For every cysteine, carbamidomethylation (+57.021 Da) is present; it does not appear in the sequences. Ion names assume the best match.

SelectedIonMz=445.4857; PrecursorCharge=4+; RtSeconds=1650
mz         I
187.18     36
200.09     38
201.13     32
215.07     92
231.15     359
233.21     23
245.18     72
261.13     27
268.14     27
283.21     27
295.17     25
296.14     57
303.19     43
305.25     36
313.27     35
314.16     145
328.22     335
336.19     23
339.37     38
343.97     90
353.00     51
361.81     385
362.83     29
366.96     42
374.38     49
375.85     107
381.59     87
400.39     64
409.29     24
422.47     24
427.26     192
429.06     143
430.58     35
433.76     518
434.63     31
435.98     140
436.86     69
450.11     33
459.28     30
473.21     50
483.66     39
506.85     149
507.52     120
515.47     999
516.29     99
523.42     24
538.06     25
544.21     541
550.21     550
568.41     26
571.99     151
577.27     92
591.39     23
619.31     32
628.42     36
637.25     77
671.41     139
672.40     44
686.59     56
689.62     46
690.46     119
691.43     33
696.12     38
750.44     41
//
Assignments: 515.47: y(9)++, 550.21: y(14)+++, 571.99: y(10)++, 671.41: y(6), 375.85: b(6)++ or y(10)-H2O+++, 343.97: y(9)+++, 381.59: y(10)+++, 637.25: b(5), 672.40: y(6) iso1, 303.19: y(2), 750.44: b(6), 619.31: b(5)-H2O, 459.28: y(4), 261.13: b(2)
Best candidate: MEKTFIMVKPDGVQR
Match probability: 99%
Modified residues: none; Calculated monoisotopic mass: 1777.9219 Da; Explained intensity: 34%; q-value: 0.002; Protein: Nucleoside diphosphate kinase (ndk, P31103); Residues: 2-16; Taxon: Bacillus subtilis; Precursor neutral mass: 1777.914 Da

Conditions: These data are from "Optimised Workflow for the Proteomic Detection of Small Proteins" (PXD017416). Sampled organism(s): Bacillus subtilis subsp. subtilis str. 168. Recorded for this sample: strain: 168 trp+; material: cells (intracellular proteins); extract: Arg-C digest; method: LTQ Orbitrap Elite, CID. Frag. method: CID. Low-resolution MS/MS; allow 0.5 m/z on fragment masses.